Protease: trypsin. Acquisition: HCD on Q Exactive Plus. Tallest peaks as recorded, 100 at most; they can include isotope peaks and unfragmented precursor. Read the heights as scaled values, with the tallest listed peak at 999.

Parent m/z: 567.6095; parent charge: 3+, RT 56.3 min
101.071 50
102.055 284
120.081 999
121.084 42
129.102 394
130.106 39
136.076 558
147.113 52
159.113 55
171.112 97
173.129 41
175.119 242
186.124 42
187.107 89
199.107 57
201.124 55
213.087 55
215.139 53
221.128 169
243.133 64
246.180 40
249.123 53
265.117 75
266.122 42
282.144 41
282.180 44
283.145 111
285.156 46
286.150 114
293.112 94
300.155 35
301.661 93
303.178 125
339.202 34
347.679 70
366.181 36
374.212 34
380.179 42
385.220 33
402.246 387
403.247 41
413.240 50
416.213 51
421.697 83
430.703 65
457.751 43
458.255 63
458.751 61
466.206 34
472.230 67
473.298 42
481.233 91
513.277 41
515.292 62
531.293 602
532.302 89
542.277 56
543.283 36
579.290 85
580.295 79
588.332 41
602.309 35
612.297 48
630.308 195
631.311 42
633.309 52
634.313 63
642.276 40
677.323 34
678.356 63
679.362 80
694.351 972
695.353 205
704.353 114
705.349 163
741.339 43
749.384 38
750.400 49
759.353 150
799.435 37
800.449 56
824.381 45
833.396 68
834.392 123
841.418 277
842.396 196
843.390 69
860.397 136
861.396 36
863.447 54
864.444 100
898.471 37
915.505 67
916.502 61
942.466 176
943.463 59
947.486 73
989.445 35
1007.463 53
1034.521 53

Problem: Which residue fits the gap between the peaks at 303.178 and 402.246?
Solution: They sit 99.068 apart, and that matches valine (V) (residue mass 99.068).

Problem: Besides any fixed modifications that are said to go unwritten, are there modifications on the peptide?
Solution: None.

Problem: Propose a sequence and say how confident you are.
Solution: TGKEDVETFYEVQR
Conf.: 99%

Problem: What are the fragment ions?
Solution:
101.071: Q immonium
102.055: E immonium
120.081: F immonium
121.084: F immonium isotope
136.076: Y immonium
175.119: y(1)
186.124: int GK
221.128: int TF-CO
249.123: int TF
265.117: int YE-CO
286.150: y(2)-NH3
293.112: int YE
303.178: y(2)
347.679: y(5)^2+
380.179: b(7)^2+
385.220: y(3)-NH3
402.246: y(3)
403.247: y(3) isotope
416.213: b(4)
421.697: b(8)-H2O^2+
430.703: b(8)^2+
513.277: y(4)-H2O
531.293: y(4)
612.297: b(6)-H2O
630.308: b(6)
631.311: b(6) isotope
677.323: y(5)-NH3
694.351: y(5)
695.353: y(5) isotope
741.339: b(7)-H2O
759.353: b(7)
841.418: y(6)
842.396: b(8)-H2O
860.397: b(8)
861.396: b(8) isotope
942.466: y(7)
943.463: y(7) isotope
1007.463: b(9)
Probable co-eluting peptide: VSLEAC(cam)VQAR, 2+, precursor 566.79. Ions: b(2) 187.107, y(3) 374.212, y(5) 633.309, y(6) 704.353, y(7) 833.396